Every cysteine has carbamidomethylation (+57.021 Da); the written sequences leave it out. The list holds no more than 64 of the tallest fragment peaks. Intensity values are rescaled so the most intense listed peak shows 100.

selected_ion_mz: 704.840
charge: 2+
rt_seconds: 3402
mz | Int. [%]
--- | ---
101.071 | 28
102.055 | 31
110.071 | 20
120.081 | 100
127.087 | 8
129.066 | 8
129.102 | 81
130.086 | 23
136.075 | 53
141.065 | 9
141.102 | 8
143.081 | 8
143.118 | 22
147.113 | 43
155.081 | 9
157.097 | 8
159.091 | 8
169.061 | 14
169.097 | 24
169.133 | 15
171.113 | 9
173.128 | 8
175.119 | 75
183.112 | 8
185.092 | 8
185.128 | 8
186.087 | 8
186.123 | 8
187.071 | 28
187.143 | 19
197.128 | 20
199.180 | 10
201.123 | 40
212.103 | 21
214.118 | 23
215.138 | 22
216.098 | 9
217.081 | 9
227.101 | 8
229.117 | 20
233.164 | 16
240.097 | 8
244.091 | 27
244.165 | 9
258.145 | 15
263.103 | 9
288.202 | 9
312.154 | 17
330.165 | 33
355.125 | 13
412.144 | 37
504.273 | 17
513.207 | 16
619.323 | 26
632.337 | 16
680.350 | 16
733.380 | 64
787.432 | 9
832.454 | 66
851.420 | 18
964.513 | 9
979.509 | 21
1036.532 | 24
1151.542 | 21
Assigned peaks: 175.119 -> y1, 504.273 -> y4, 632.337 -> y5, 733.380 -> y6, 832.454 -> y7, 979.509 -> y8, 1036.532 -> y9, 187.071 -> b2, 169.061 -> b2-H2O, 240.097 -> b3-H2O, 355.125 -> b4-H2O, 412.144 -> b5-H2O, 102.055 -> a1, 244.091 -> int(GAD), 312.154 -> int(TLD-H2O), 330.165 -> int(TLD), 101.071 -> Imm-Q, 120.081 -> Imm-F
Rank 1: EGADGFVTQTLDR
Estimated confidence: 0.99
Mods: none
Molecular formula: C59H93N17O23
Calculated monoisotopic mass: 1407.6630 Da
Explained intensity: 44%
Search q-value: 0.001
Protein: 2-C-methyl-D-erythritol 4-phosphate cytidylyltransferase, chloroplastic (PANT1444_LOCUS5027, A0A7S0EBA3)
Position in protein: 185-197
Precursor neutral mass: 1407.665 Da
Residues whose order the peaks leave open: E1-G2, A3-D4, T10-D12

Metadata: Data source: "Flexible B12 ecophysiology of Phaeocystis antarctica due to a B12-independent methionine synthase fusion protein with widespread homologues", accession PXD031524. The biological source of the sample is Phaeocystis antarctica. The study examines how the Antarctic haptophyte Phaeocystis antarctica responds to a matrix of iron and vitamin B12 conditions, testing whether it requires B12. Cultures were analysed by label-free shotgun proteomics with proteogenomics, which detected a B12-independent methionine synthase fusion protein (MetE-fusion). The enzyme used for digestion was trypsin. Acquisition was done on Q Exactive.